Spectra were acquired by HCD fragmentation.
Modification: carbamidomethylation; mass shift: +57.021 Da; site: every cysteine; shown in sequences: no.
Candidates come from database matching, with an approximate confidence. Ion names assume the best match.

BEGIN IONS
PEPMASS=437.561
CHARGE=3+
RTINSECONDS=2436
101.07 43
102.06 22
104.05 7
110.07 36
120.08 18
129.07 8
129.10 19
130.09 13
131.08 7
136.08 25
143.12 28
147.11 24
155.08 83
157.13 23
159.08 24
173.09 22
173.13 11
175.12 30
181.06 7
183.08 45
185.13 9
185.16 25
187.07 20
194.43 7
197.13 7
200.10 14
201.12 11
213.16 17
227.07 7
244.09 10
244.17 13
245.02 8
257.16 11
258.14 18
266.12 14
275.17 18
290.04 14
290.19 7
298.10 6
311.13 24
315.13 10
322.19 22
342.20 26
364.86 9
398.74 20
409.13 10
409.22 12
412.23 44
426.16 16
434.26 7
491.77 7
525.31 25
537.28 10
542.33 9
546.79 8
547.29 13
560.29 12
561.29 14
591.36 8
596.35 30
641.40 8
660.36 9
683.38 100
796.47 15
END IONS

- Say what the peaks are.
  147.11 = y1, 275.17 = y2, 412.23 = y3, 525.31 = y4, 596.35 = y5, 683.38 = y6, 342.20 = y6^2, 796.47 = y7, 398.74 = y7^2, 434.26 = y8^2, 491.77 = y9^2, 129.10 = y1-H2O, 130.09 = y1-NH3, 257.16 = y2-H2O, 258.14 = y2-NH3, 546.79 = y10-H2O^2, 547.29 = y10-NH3^2, 183.08 = b2-H2O, 311.13 = b3-H2O, 426.16 = b4-H2O, 102.06 = a1, 173.09 = a2, 131.08 = SA-CO internal, 157.13 = AL-CO internal, 159.08 = SA internal, 173.13 = LS-CO internal, 185.13 = AL internal, 187.07 = DA internal, 200.10 = AQ internal, 201.12 = LS internal, 244.09 = QD internal, 266.12 = HQ internal, 315.13 = AQD internal, 322.19 = AIH internal, 409.22 = SAIH internal, 101.07 = immonium Q, 110.07 = immonium H

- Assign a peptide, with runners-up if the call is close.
  - EAQDALSAIHQK (99%)

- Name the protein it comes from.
  Exocyst complex component 2 (EXOC2, Q96KP1), residues 214 to 225.

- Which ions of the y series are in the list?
  y1, y2, y3, y4, y5, y6, y7, y8 and y9.